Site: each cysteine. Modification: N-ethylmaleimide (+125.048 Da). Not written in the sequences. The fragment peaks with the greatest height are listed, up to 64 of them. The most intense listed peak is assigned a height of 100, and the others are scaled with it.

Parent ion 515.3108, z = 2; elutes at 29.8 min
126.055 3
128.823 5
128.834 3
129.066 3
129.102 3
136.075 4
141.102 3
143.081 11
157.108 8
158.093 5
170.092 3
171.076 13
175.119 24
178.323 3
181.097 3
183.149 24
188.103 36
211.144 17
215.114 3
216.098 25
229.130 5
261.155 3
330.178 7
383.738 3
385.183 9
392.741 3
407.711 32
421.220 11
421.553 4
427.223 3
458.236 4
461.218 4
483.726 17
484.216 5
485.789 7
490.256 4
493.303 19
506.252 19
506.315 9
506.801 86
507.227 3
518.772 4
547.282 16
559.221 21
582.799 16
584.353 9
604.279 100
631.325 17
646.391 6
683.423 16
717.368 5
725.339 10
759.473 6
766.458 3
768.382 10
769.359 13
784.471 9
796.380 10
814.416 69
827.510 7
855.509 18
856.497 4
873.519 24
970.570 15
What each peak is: {"y1-H2O": 157.108, "y1-NH3": 158.093, "y1": 175.119, "y2-NH3": 229.130, "y3-NH3": 330.178, "b7-H2O^2": 383.738, "b7^2": 392.741, "prec-NH3^2": 506.801, "b5": 584.353, "y6": 646.391, "b6": 683.423, "y7": 759.473, "b7-H2O": 766.458, "b7": 784.471, "a8": 827.510, "b8": 855.509, "y8-NH3": 856.497, "y8": 873.519}
Match: RNISLVTAR (99%)
Modifications: none; Chemical formula: C43H80N16O13; Calculated mass: 1028.6091 Da; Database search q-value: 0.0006; Precursor neutral mass: 1028.607 Da

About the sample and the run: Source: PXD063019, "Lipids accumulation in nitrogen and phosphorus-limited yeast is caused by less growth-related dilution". Species listed for the study: Yarrowia lipolytica and Rhodotorula toruloides. Sample conditions: strain: IFO0880; material: cells; method: label-free data-dependent acquisition, Orbitrap Fusion Lumos. Proteolytic enzyme: trypsin. Fragmentation: HCD.